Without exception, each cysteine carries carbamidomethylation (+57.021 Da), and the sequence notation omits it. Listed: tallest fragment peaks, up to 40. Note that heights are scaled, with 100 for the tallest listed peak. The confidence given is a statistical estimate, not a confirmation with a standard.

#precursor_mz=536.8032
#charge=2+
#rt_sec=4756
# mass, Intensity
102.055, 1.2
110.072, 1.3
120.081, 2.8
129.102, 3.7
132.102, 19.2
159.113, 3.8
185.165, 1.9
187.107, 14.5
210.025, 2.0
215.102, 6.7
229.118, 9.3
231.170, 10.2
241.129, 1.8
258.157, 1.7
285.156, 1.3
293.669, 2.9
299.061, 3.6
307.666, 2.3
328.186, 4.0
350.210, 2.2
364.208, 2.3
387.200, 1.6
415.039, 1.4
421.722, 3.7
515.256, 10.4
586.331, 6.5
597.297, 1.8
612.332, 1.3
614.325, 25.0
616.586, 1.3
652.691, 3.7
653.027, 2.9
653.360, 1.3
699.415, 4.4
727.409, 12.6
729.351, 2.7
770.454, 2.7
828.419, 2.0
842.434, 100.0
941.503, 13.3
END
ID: TREQVLDVL 99%
Formula: C46H81N13O16 | Monoisotopic mass: 1071.5924 Da | Mass error: -0.5 ppm | Explained intensity: 85% | Bonds covered: 7 of 8 | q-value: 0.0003
Matched peaks: imm. E (102.055), y1 (132.102), int DV-CO (187.107), int DV (215.102), int LD (229.118), y2 (231.170), b2-NH3 (241.129), b2 (258.157), b5++ (307.666), y3-H2O (328.186), b6++ (364.208), b3 (387.200), b7++ (421.722), b4 (515.256), a5 (586.331), b5-NH3 (597.297), b5 (614.325), a6 (699.415), b6 (727.409), b7 (842.434), b8 (941.503)

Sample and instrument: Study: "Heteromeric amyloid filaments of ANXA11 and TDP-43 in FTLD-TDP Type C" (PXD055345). The sample was prepared from Homo sapiens. Digestion of the proteins employed chymotrypsin. For these measurements the instrument was Q Exactive Plus and fragmentation was done by HCD.